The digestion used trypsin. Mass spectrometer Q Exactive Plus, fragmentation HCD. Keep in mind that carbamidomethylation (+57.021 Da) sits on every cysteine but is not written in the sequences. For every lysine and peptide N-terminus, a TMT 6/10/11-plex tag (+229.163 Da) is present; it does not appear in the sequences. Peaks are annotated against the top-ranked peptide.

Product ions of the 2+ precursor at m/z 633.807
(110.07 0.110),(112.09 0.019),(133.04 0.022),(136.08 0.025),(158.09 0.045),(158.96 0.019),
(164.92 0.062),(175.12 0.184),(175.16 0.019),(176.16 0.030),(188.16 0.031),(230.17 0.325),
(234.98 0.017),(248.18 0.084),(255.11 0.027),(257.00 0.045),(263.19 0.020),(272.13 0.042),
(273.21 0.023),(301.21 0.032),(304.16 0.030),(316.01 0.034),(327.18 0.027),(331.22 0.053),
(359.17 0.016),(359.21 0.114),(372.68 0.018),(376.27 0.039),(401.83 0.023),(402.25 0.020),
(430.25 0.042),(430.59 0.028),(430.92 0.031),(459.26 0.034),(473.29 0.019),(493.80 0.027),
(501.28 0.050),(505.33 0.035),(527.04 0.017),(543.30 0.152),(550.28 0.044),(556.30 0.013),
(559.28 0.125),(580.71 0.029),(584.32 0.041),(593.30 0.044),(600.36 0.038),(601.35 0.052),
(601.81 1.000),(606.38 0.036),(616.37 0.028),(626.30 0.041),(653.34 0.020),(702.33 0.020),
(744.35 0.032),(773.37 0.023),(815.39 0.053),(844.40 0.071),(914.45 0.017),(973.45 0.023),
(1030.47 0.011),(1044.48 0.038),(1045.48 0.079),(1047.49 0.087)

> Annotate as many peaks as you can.
immonium R-17 = 112.09, immonium C(cam) = 133.04, y1-17 = 158.09, y1 = 175.12, whole tag = 230.17, y2-17 = 272.13, a1 = 331.22, b1 = 359.21, a2 = 402.25, b2 = 430.25, y4 = 459.26, a3 = 473.29, b3 = 501.28, b4-64 = 584.32, p-64^2+ = 601.81, y6-64 = 702.33, b5-64 = 744.35, y7-64 = 773.37, b6-64 = 815.39, y8-64 = 844.40

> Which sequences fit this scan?
EAAM[Oxidation]CAVNR (confident, 99%)

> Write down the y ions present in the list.
y1 and y4.

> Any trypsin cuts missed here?
No missed sites.